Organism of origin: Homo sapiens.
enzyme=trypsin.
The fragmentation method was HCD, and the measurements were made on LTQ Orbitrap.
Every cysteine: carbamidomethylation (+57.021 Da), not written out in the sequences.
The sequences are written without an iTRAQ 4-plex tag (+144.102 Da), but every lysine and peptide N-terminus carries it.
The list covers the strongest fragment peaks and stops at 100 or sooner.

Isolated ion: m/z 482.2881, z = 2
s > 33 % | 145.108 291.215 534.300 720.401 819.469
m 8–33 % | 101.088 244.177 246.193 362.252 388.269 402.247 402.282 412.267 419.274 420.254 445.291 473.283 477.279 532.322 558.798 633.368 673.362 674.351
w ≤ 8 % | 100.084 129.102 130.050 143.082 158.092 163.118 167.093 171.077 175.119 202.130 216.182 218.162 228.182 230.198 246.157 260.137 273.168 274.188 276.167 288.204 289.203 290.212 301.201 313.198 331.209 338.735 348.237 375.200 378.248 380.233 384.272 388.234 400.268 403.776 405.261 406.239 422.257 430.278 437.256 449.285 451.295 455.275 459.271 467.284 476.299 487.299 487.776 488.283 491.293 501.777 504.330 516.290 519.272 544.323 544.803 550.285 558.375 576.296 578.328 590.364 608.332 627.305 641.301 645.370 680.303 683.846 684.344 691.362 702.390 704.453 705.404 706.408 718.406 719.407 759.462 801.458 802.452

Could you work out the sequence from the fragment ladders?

The 2+ precursor ion, m/z 482.2881, has neutral mass 962.562 Da.

From the C-terminus, the y series, with water plus one proton (19.018) as its origin:
y1 291.215: +272.197 = K(+144.10)
y2 420.254: +129.039 = E
y3 477.279: +57.025 = G
y4 534.300: +57.021 = G
y5 633.368: +99.068 = V
y6 720.401: +87.033 = S
How far from the last y ion to MH+? 243.17 = V with the terminal +144.10

The b-ion series, read from the N-terminus, with a start of 1.007 (one proton):
b1 244.177: +243.170 = V with the terminal +144.10
b2 331.209: +87.032 = S
b3 430.278: +99.069 = V
b4 487.299: +57.021 = G
b5 544.323: +57.024 = G
b6 673.362: +129.039 = E
The last b ion falls 272.20 short of MH+ minus water, which corresponds to K(+144.10)

Calculated mass 962.564 Da; matched peptide VSVGGEK.

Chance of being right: 0.99
Peak identities:
145.11: tag ion
216.18: a1
244.18: b1
274.19: y1-17
291.22: y1
313.20: b2-18
331.21: b2
402.25: y2-18
402.28: a3
412.27: b3-18
420.25: y2
430.28: b3
459.27: y3-18
473.28: p-18^2
477.28: y3
487.30: b4
516.29: y4-18
534.30: y4
544.32: b5
633.37: y5
645.37: a6
673.36: b6
702.39: y6-18
720.40: y6